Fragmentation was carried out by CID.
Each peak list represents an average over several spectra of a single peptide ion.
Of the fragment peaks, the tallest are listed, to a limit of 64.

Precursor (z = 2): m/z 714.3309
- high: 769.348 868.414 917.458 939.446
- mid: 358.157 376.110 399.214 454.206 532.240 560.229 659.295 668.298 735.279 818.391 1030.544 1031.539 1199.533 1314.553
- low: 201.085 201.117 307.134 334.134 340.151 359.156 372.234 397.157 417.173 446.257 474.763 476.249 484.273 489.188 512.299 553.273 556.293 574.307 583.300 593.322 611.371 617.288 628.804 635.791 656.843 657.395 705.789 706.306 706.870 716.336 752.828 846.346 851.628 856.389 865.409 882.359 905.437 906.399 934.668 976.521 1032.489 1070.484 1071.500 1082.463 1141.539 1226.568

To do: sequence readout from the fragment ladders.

The precursor's neutral mass is 1426.647 Da, given m/z 714.3309 and charge 2+.

y ladder from the C-terminus, baseline water + proton = 19.018:
y? 307.134: +288.116 = a gap of unknown composition
y? 454.206: +147.072 = F
y? 553.273: +99.067 = V
y? 668.298: +115.025 = D
y? 769.348: +101.050 = T
y? 868.414: +99.066 = V
y? 939.446: +71.032 = A
y? 1070.484: +131.038 = M
y? 1199.533: +129.049 = E
y? 1314.553: +115.020 = D
From: last y ion; to: whole peptide (MH+); difference: 113.10 = L/I

b series read N-terminus first; origin at a proton (1.007):
b? 358.157: +357.150 = a gap of unknown composition
b? 489.188: +131.031 = M
b? 560.229: +71.041 = A
b? 659.295: +99.066 = V

Partial sequence: LDEMAVTDVF<gap 288.116>. L is written for L/I.

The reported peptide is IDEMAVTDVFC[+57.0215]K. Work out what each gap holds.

The gap of 288.116 is C[+57.0215]K, calculated 288.126.
Calculated mass 1426.647 Da; observed 1426.647 Da.

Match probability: 99%
Fragment annotation: 769.348: y6, 939.446: y8, 868.414: y7, 358.157: b3, 454.206: y3, 668.298: y5, 560.229: b5, 376.110: internal-DEM, 659.295: b6, 1314.553: y11, 532.240: a5, 1199.533: y10, 489.188: b4, 201.117: a2, 1071.500: y9 iso1, 359.156: b3 iso1, 1070.484: y9, 553.273: y4, 340.151: b3-H2O, 307.134: y2